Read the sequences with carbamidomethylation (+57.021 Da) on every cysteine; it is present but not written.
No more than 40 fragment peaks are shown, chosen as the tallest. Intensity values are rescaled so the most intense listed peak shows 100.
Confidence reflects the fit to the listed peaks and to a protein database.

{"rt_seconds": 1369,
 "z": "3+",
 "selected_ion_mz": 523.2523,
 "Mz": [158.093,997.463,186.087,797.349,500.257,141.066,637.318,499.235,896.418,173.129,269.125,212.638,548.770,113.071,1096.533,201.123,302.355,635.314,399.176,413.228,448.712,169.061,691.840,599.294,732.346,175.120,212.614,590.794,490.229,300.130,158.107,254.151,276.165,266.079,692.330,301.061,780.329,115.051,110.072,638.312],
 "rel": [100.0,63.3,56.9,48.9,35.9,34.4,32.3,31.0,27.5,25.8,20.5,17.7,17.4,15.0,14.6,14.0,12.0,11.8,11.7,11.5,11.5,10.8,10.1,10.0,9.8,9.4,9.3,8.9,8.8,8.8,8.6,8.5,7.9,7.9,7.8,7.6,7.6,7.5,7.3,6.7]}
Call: NANATVTVCHSHTR, almost certain
Modifications: only the fixed ones | Chemical formula: C62H102N24O22S | Precursor mass error: +1.9 ppm | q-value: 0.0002 | Neutral mass: 1566.735 Da | Order taken from the database: N1-A2
Ion assignments: 175.120 (y(1)) | 276.165 (y(2)) | 413.228 (y(3)) | 500.257 (y(4)) | 637.318 (y(5)) | 797.349 (y(6)) | 399.176 (y(6)++) | 896.418 (y(7)) | 448.712 (y(7)++) | 997.463 (y(8)) | 499.235 (y(8)++) | 1096.533 (y(9)) | 548.770 (y(9)++) | 599.294 (y(10)++) | 691.840 (y(12)++) | 186.087 (b(2)) | 300.130 (b(3)) | 780.329 (y(6)-NH3) | 490.229 (y(8)-H2O++) | 169.061 (b(2)-NH3) | 158.093 (a(2)) | 173.129 (int. TV-CO) | 201.123 (int. TV) | 110.072 (immonium H)

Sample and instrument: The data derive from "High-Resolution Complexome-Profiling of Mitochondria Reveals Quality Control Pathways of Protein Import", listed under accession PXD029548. Taxonomy: Saccharomyces cerevisiae. Sample details: material: isolated mitochondria; extract: digitonin-solubilised protein complexes, blue native gel slice; fraction: gel slice 113. Peptides were produced with trypsin as the protease. MS used: Orbitrap Exploris 480.